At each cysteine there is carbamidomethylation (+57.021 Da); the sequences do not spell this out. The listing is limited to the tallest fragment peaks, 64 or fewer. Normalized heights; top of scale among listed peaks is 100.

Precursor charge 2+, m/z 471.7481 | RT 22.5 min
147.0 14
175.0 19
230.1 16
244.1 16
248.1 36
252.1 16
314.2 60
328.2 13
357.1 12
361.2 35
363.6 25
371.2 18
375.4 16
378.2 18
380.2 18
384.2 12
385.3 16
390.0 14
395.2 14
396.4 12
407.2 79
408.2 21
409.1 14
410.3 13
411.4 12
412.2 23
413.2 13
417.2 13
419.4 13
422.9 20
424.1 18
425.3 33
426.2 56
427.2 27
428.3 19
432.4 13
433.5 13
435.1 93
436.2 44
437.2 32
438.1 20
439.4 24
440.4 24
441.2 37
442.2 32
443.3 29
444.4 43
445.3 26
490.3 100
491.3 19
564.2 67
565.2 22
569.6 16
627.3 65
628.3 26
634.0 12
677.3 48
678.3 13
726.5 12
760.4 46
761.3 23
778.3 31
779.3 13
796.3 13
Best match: ESVHEITK
Confidence in the match: 0.99
Modifications: none
Molecular formula: C40H67N11O15
Calculated monoisotopic mass: 941.4818 Da
Precursor mass error: -0.2 ppm
Intensity explained: 38%
Cleavages seen: 7 of 7
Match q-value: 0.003
Order not shown by the fragments: none
Ion assignments:
147.0 14 y1
175.0 19 ?
230.1 16 y2-H2O
244.1 16 ?
248.1 36 y2
252.1 16 ?
314.2 60 y5(2+)
328.2 13 ?
357.1 12 ?
361.2 35 y3
363.6 25 ?
371.2 18 ?
375.4 16 ?
378.2 18 ?
380.2 18 ?
384.2 12 ?
385.3 16 ?
390.0 14 ?
395.2 14 ?
396.4 12 ?
407.2 79 y7(2+)
408.2 21 ?
409.1 14 ?
410.3 13 ?
411.4 12 ?
412.2 23 ?
413.2 13 ?
417.2 13 ?
419.4 13 ?
422.9 20 ?
424.1 18 ?
425.3 33 ?
426.2 56 ?
427.2 27 ?
428.3 19 ?
432.4 13 ?
433.5 13 ?
435.1 93 b4-H2O
436.2 44 ?
437.2 32 ?
438.1 20 ?
439.4 24 ?
440.4 24 ?
441.2 37 ?
442.2 32 ?
443.3 29 ?
444.4 43 ?
445.3 26 ?
490.3 100 y4
491.3 19 y4 M+1
564.2 67 b5-H2O
565.2 22 b5-H2O M+1
569.6 16 ?
627.3 65 y5
628.3 26 y5 M+1
634.0 12 ?
677.3 48 ?
678.3 13 ?
726.5 12 y6
760.4 46 ?
761.3 23 ?
778.3 31 ?
779.3 13 ?
796.3 13 b7

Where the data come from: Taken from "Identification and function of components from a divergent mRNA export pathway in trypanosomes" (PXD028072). Derived from Trypanosoma cruzi Dm28c. Sample conditions: strain: Dm28c; treatment: pull-down bait TcSub2. For digestion, trypsin was used. The mass spectrometer used for acquisition was LTQ Orbitrap XL ETD. MS2 resolution: low (0.5 m/z tolerance).